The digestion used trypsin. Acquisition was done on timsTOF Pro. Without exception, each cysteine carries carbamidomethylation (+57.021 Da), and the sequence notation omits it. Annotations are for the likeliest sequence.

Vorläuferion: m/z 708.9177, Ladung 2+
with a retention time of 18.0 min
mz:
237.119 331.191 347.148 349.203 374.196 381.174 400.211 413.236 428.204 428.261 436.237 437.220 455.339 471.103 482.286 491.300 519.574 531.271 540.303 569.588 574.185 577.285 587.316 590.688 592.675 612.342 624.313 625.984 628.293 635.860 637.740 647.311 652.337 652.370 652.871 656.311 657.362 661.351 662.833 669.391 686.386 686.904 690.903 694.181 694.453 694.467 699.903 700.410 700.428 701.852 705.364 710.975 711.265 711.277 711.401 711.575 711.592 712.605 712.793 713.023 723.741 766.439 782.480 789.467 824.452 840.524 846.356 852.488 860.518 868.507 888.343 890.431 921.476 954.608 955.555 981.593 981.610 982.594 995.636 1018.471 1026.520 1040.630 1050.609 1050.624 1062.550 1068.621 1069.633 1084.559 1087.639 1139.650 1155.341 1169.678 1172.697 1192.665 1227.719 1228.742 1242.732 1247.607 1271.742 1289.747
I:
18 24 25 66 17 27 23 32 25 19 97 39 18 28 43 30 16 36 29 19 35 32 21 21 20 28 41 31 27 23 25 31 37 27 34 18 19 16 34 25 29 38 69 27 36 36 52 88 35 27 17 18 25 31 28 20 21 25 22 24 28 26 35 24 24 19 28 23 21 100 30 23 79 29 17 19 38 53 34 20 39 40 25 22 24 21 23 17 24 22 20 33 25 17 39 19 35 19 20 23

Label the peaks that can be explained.
y_3 at 349.203; y_4 at 436.237; y_8 at 824.452; y_9 at 921.476; y_12^2+ at 652.370; b_6 at 694.467; b_8 at 868.507; b_9 at 981.610; b_9^2+ at 491.300; b_10 at 1068.621; b_11 at 1169.678; b_12^2+ at 635.860; y_3-H2O at 331.191; y_7-H2O at 705.364; y_11-NH3^2+ at 587.316; b_10-H2O at 1050.624; a_8 at 840.524; a_10 at 1040.630; precursor-H2O^2+ at 699.903; precursor-NH3^2+ at 700.410; y_12^2+ iso1 at 652.871; b_10 iso1 at 1069.633

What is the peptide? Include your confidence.
ILLRPTSSISTTK (confident, 99%)

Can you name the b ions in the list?
b6, b8, b9, b10, b11 and b12.

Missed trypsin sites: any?
It has none.

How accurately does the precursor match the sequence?
The m/z calculates to 708.9247, so the error is -9.8 ppm.